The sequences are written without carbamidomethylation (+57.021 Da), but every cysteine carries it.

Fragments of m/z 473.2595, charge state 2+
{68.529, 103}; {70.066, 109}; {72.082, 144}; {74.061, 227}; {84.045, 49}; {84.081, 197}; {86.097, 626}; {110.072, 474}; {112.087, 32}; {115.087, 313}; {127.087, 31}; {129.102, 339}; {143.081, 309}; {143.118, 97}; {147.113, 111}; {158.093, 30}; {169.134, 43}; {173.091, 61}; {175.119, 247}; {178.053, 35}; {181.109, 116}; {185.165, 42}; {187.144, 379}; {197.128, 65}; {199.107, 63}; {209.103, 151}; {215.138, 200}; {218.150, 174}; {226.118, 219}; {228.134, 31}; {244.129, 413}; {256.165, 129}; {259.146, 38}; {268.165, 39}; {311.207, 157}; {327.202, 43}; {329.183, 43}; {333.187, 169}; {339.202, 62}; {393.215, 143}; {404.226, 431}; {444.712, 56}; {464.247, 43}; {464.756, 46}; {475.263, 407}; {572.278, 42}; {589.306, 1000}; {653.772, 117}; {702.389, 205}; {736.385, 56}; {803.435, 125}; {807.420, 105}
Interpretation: AATLNAATGR, 99%
Modifications: none | Chemical formula: C38H68N14O14 | Calculated monoisotopic mass: 944.5039 Da | Mass error: +0.5 ppm | Explained intensity: 65% | Cleavages seen: 7 of 9 | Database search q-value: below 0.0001 | Taxon: Pseudomonas aeruginosa | Precursor neutral mass: 944.504 Da
Labelled peaks: Imm-T (74.061), Imm-L/I (86.097), Imm-R-NH3 (112.087), a2 (115.087), b2 (143.081), y1-NH3 (158.093), int(AT) (173.091), y1 (175.119), int(TL-CO) (187.144), int(TL-H2O) (197.128), int(TL) (215.138), b3-H2O (226.118), int(LN) (228.134), b3 (244.129), int(TLN) (329.183), y3 (333.187), b4-H2O (339.202), y8-H2O++ (393.215), y4 (404.226), y5 (475.263), y6-NH3 (572.278), y6 (589.306), y7 (702.389), y8 (803.435)

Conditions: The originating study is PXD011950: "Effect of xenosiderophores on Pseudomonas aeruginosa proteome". The sample is from Pseudomonas aeruginosa PAO1. Recorded for this sample: strain: PAO1; material: cell lysate; medium: iron-starvation medium. The protease used was trypsin. These spectra were measured on Q Exactive.